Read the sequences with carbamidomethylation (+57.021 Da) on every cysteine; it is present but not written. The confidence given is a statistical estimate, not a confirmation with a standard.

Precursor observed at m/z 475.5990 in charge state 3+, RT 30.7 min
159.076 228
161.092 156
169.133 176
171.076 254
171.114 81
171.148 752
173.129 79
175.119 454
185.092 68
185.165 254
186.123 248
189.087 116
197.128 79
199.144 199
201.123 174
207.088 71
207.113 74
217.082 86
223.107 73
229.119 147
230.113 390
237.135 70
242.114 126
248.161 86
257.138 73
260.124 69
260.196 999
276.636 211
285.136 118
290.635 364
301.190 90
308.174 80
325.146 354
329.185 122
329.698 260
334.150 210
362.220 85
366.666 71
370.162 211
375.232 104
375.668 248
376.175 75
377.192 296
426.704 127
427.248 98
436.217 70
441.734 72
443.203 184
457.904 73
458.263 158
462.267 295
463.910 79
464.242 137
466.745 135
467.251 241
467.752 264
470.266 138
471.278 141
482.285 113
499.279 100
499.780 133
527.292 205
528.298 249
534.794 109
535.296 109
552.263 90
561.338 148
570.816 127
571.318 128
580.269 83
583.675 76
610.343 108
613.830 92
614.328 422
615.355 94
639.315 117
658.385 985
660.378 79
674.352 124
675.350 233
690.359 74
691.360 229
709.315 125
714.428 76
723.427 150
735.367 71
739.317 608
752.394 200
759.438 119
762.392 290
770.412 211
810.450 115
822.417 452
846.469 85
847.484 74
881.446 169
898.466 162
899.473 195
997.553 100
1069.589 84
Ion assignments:
y2+ +TK	248.161
y5+ +HSV	571.318
y7+ +AQ	770.412
y8+ +Q	898.466
y9+ +V	997.553
y9++	499.279
y10++ +A	534.794
y12++ +SA	613.830
b2+ +VV	199.144
y7-H2O+	752.394
y7-NH3++	377.192
y8-NH3+	881.446
a2+	171.148
y10++ M+1	535.296
Sequence: VVSAAVQAQHSVTK
Chance of being right: 90%
Alternative assignments: none
Molecular formula: C61H105N19O20 | Precursor error: -2.2 ppm | Matched intensity: 15% | Backbone bonds with an ion: 7 of 13 | Residues the ladder does not order: S3-A4, A8-Q9, H10-V12, T13-K14
Likely also present: HFTGHSTPVSSLR/3 at m/z 475.91, with y1+ 175.119, b2+ 285.136, y3+ 375.232, b4+ 443.203, y4+ 462.267, y5+ 561.338, y6+ 658.385, y7+ 759.438, y8+ 846.469

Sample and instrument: The biological material was derived from Cricetulus griseus. Conditions of this sample: strain: CHO-K1 (monoclonal antibody producing); material: cells; medium: SFM-II; treatment: temperature shift to 31 °C. The proteins had been digested by trypsin. Instrument and fragmentation method: Orbitrap Eclipse, HCD.